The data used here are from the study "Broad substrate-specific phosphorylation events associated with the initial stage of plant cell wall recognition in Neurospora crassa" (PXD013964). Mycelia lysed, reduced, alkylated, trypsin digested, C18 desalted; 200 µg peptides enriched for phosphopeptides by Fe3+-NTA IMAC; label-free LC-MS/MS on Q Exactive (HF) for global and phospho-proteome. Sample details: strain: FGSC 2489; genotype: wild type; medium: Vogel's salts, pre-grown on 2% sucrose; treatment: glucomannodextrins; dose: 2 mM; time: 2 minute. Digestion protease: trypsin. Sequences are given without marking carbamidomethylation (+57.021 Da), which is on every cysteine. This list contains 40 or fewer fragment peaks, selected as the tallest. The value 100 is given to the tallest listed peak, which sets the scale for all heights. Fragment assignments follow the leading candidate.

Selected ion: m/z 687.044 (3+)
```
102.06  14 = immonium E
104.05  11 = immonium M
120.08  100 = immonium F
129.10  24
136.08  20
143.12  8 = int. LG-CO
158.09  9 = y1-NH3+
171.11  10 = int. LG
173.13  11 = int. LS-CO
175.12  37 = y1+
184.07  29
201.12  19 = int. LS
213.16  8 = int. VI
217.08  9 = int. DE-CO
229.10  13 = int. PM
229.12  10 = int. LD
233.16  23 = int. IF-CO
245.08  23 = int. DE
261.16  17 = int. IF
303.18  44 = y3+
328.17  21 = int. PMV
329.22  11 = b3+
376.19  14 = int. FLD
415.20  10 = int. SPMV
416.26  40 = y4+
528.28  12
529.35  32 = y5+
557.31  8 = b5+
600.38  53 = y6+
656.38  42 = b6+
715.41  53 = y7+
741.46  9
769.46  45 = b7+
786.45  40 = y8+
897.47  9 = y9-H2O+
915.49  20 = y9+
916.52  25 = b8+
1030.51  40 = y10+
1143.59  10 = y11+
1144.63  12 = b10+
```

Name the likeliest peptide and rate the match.
KLSPMVIFLDEADALLGAR (99%)

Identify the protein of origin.
Mitochondrial AAA ATPase (NCU05459, Q1K8Q9), residues 854 to 872.

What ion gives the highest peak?
The ion at m/z 120.08 is immonium F, corresponding to the immonium ion of phenylalanine.

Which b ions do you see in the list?
b3, b5, b6, b7, b8 and b10.

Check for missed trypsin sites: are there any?
1; cleavage was missed after K1.